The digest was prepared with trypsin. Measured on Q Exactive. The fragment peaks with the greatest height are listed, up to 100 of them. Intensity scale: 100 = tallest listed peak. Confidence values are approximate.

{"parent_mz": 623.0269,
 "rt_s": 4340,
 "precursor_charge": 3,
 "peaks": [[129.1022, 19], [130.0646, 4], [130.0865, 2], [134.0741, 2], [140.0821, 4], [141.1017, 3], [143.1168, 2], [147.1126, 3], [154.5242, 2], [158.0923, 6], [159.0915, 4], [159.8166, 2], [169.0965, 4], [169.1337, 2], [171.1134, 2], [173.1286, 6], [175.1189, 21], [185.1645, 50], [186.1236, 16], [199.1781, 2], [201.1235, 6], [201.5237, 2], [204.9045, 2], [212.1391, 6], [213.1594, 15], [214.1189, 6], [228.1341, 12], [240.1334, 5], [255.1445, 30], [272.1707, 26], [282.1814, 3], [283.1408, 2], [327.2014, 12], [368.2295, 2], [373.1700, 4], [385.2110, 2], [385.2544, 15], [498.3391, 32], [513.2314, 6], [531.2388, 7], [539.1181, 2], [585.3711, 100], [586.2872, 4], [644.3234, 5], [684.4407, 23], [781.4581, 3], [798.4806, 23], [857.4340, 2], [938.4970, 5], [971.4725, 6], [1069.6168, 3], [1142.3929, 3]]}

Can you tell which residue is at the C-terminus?
Arginine (R).

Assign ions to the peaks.
175.12 y1 +R; 272.17 y2 +P; 385.25 y3 +L; 498.34 y4 +L; 585.37 y5 +S; 684.44 y6 +V; 798.48 y7 +N; 213.16 b2 +VI; 327.20 b3 +N; 158.09 y1-17; 255.14 y2-17; 368.23 y3-17; 781.46 y7-17; 938.50 b9-18; 185.16 a2; 173.13 internal-SL-28; 186.12 internal-NV-28; 201.12 internal-SL; 214.12 internal-NV; 228.13 internal-IN; 373.17 internal-KED

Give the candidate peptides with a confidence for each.
VINVKEDGTLNVSLLPR [99%]